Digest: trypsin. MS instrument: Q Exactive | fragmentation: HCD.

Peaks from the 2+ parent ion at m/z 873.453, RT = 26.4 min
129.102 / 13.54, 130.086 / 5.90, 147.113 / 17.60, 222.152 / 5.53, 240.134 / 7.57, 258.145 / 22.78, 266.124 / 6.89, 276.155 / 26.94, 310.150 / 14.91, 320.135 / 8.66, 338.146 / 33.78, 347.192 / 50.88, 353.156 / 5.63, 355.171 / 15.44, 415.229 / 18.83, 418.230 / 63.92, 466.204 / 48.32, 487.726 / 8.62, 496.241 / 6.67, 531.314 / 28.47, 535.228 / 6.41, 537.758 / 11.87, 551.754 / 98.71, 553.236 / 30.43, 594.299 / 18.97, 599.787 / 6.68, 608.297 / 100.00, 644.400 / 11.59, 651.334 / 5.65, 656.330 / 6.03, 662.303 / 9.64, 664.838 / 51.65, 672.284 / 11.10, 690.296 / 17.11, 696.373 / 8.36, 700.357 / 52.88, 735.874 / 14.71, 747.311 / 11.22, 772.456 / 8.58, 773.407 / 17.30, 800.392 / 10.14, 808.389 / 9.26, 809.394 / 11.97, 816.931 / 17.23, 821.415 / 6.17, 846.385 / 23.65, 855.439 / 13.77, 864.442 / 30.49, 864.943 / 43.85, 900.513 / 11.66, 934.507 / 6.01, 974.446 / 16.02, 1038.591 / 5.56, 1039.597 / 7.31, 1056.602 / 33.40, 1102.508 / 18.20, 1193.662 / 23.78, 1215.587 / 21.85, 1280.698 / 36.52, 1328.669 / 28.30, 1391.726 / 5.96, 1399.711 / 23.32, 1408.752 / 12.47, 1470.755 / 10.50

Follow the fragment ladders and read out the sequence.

Neutral precursor mass: 1744.891 Da, from m/z 873.453 at charge 2+.

From a start of water plus a proton (19.018), the y ions read from the C-terminal end:
y1 147.113: +128.095 = K
y2 276.155: +129.042 = E
y3 347.192: +71.037 = A
y4 418.230: +71.038 = A
y5 531.314: +113.084 = L/I
y6 644.400: +113.086 = L/I
y7 772.456: +128.056 = Q
y8 900.513: +128.057 = Q
y ion 1056.602: +156.089 = a mass that would fit R, or G + V
y ion 1193.662: +137.060 = H
y ion 1280.698: +87.036 = S
y ion 1408.752: +128.054 = Q
The gap from the last y ion to the whole peptide (MH+) is 337.15, which corresponds to an unread stretch

Series: b; read from: N-terminus; start: a proton (1.007):
b ion 338.146: +337.139 = an unread stretch
b ion 466.204: +128.058 = Q
b ion 553.236: +87.032 = S
b ion 690.296: +137.060 = H
b ion 747.311: +57.015 = G
b ion 846.385: +99.074 = V
b ion 974.446: +128.061 = Q
b ion 1102.508: +128.062 = Q
b ion 1215.587: +113.079 = L/I
b ion 1328.669: +113.082 = L/I
b ion 1399.711: +71.042 = A
b ion 1470.755: +71.044 = A
Difference between MH+ less water and the last b ion: 257.13 = a mass that would fit A + W, or E + K, or R + T

Partial sequence: [337.139 Da]QSHGVQQLLAAEK. Read L as L or I.

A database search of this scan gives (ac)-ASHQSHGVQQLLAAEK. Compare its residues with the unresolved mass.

Gap 337.139 -> (ac)-ASH (337.139)
Peptide mass: 1744.886 Da (calculated).

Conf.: almost certain, 99%
Labelled peaks: 129.102 y1-H2O; 130.086 y1-NH3; 147.113 y1; 258.145 y2-H2O; 266.124 HQ internal; 276.155 y2; 310.150 a3; 320.135 b3-H2O; 338.146 b3; 347.192 y3; 353.156 SHQ internal; 418.230 y4; 466.204 b4; 487.726 b9++; 531.314 y5; 535.228 b5-H2O; 551.754 b10++; 553.236 b5; 599.787 b11-NH3++; 608.297 b11++; 644.400 y6; 656.330 b12-NH3++; 662.303 a6; 664.838 b12++; 672.284 b6-H2O; 690.296 b6; 696.373 y13-NH3++; 700.357 b13++; 735.874 b14++; 747.311 b7; 772.456 y7; 773.407 y14++; 800.392 b15++; 816.931 y15++; 846.385 b8; 864.442 precursor-H2O++; 864.943 precursor-NH3++; 900.513 y8; 974.446 b9; 1038.591 y10-H2O; 1056.602 y10; 1102.508 b10; 1193.662 y11; 1215.587 b11; 1280.698 y12; 1328.669 b12; 1391.726 y13-NH3; 1399.711 b13; 1408.752 y13; 1470.755 b14